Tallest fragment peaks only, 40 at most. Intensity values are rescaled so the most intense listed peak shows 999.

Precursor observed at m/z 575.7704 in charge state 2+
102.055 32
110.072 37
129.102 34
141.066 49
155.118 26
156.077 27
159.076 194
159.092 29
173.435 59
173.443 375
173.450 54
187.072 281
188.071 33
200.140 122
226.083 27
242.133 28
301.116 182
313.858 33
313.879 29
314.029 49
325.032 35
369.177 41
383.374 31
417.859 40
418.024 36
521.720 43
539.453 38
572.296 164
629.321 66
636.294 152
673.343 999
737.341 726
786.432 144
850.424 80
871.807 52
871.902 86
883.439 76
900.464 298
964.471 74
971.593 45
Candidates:
1. GENITQRM[+15.9949]W (prob. 99%)
Molecular formula: C48H75N15O16S
Calculated mass: 1149.5237 Da
Precursor error: +2.2 ppm
Explained intensity: 63%
Bond coverage: 4 of 8
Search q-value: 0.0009
Protein's organism: Homo sapiens
Neutral mass: 1149.526 Da
Matched peaks: 636.294 -> y4 | 737.341 -> y5 | 369.177 -> y5++ | 850.424 -> y6 | 964.471 -> y7 | 187.072 -> b2 | 301.116 -> b3 | 572.296 -> y4-CH4SO | 673.343 -> y5-CH4SO | 786.432 -> y6-CH4SO | 159.076 -> a2 | 102.055 -> imm(E) | 159.092 -> imm(W)

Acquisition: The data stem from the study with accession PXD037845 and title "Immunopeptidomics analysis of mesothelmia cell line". The sample was obtained from Homo sapiens. No protease digestion was performed before the peptides were measured. Instrument = Orbitrap Fusion.